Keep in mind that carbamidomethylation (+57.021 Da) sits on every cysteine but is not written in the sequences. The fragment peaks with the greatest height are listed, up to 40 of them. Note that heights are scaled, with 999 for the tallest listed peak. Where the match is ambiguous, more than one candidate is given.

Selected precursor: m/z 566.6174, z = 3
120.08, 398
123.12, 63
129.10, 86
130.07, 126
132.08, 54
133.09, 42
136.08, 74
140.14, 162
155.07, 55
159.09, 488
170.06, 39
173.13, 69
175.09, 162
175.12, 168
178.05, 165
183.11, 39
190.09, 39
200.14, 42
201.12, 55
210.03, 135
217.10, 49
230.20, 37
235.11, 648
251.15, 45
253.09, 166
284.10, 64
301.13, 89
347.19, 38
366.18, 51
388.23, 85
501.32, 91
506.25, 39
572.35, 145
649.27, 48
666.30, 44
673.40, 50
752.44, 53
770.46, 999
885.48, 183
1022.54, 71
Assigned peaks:
* 175.12 = y1 +R
* 388.23 = y3 +NV
* 501.32 = y4 +L
* 572.35 = y5 +A
* 673.40 = y6 +T
* 770.46 = y7 +P
* 885.48 = y8 +D
* 1022.54 = y9 +H
* 752.44 = y7-H2O
* 235.11 = a2
* 251.15 = int. LH
* 253.09 = int. HD
* 301.13 = int. WN
* 366.18 = int. LHD
* 120.08 = F immonium
* 159.09 = W immonium
Leading candidate: DFWNLHDPTALNVR
Est. probability: 0.99
Alternative assignments: n/a
Precursor mass error: -1.0 ppm
Bond coverage: 8 of 13
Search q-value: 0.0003
Protein: Caskin-2 (CASKIN2, Q8WXE0)
Residues: 291-304
Species: Homo sapiens
Stretches of unproven order: D1-L5, N12-V13

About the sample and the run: The sample is from Homo sapiens. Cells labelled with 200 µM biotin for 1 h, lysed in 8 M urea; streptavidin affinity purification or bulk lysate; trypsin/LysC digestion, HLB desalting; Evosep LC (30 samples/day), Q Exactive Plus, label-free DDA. Recorded for this sample: strain: Jurkat clone E6-1; material: cells; medium: RPMI-1640 with 10% FBS. The protease used was trypsin. Multiply charged fragments may be listed at their singly charged m/z, since the data were charge-deconvoluted.